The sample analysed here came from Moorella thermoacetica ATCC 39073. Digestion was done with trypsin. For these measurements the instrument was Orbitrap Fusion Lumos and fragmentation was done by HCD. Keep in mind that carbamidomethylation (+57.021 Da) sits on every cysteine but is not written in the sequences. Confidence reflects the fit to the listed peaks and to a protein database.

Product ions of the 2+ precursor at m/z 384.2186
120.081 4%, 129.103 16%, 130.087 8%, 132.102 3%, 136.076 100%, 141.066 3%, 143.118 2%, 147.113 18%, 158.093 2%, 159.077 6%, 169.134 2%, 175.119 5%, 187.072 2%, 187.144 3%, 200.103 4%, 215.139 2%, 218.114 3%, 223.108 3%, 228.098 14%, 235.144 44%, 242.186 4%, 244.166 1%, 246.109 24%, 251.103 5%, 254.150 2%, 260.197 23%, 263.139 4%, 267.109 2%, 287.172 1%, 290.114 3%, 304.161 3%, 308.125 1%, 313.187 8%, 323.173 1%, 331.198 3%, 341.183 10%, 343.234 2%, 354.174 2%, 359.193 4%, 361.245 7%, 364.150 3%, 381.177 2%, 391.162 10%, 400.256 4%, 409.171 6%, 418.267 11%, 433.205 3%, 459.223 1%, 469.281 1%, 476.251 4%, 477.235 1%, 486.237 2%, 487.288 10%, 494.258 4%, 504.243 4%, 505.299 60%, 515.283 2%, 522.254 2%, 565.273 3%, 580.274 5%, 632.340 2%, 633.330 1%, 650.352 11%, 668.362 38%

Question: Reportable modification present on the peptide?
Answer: Modifications to report: none.

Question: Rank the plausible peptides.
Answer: VYSGTLK (99%)

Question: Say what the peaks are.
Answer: 129.103 y(1)-H2O, 130.087 y(1)-NH3, 136.076 imm. Y, 141.066 internal-GT-H2O, 147.113 y(1), 159.077 internal-GT, 187.144 internal-TL-CO, 215.139 internal-TL, 223.108 internal-YS-CO, 228.098 internal-SGT-H2O, 235.144 a(2), 242.186 y(2)-H2O, 246.109 internal-SGT, 251.103 internal-YS, 260.197 y(2), 263.139 b(2), 290.114 internal-YSG-H2O, 308.125 internal-YSG, 343.234 y(3)-H2O, 359.193 internal-SGTL, 361.245 y(3), 400.256 y(4)-H2O, 409.171 internal-YSGT, 418.267 y(4), 487.288 y(5)-H2O, 505.299 y(5), 650.352 y(6)-H2O, 668.362 y(6)

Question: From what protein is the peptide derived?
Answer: Elongation factor G (fusA, Q2RFP4), residues 329 to 335.

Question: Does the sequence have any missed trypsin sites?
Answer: No missed cleavages.

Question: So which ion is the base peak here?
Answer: The ion imm. Y accounts for m/z 136.076: the immonium ion of tyrosine.